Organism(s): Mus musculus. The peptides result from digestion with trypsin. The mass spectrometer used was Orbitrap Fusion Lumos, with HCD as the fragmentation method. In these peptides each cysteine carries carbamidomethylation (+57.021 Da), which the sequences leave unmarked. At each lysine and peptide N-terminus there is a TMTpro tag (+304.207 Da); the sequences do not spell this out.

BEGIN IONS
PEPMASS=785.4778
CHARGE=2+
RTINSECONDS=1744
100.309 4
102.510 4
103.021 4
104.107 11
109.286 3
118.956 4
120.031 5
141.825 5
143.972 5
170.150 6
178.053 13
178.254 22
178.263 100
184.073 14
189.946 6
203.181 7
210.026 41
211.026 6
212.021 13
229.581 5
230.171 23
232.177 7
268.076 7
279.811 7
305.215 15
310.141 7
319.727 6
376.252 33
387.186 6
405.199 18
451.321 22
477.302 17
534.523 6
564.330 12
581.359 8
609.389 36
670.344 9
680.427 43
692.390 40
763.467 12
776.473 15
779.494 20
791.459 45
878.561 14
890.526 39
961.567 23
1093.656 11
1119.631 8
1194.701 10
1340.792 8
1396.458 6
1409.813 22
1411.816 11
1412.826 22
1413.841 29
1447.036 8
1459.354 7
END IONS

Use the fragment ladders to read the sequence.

The uncharged mass of the precursor at m/z 785.4778 (2+) is 1568.941 Da.

y ladder, starting at 19.018 for water plus a proton, read from the C-terminus:
y1 451.321: +432.303 = K(+304.21)
y3 609.389: +158.068 = perhaps A + S, or G + T (order unknown)
y4 680.427: +71.038 = A
y5 779.494: +99.067 = V
y6 878.561: +99.067 = V
y8 1093.656: +215.095 = perhaps N + T, or Q + S (order unknown)
y9 1194.701: +101.045 = T
From the last y ion to the intact peptide (MH+): 375.25 = A with the terminal +304.21

b ions read from the N-terminal end; the starting point is a proton (1.007):
b1 376.252: +375.245 = A with the terminal +304.21
b2 477.302: +101.050 = T
b3 564.330: +87.028 = S
b4 692.390: +128.060 = Q
b5 791.459: +99.069 = V
b6 890.526: +99.067 = V
b7 961.567: +71.041 = A
b9 1119.631: +158.064 = perhaps A + S, or G + T (order unknown)
From the last b ion to the whole peptide (MH+ - H2O): 432.31 = K(+304.21)

Combined: ATSQVVA<158.064>K. These steps give only the mass of each gap.

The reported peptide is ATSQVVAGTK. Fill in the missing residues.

GT weighs 158.069, for the gap of 158.064.
The peptide's calculated mass is 1568.938 Da.

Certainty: 0.99
Annotated peaks:
451.32	y1
609.39	y3
680.43	y4
779.49	y5
878.56	y6
1093.66	y8
1194.70	y9
376.25	b1
477.30	b2
564.33	b3
692.39	b4
791.46	b5
890.53	b6
961.57	b7
1119.63	b9
763.47	a5
776.47	precursor-H2O 2+
305.22	tag ion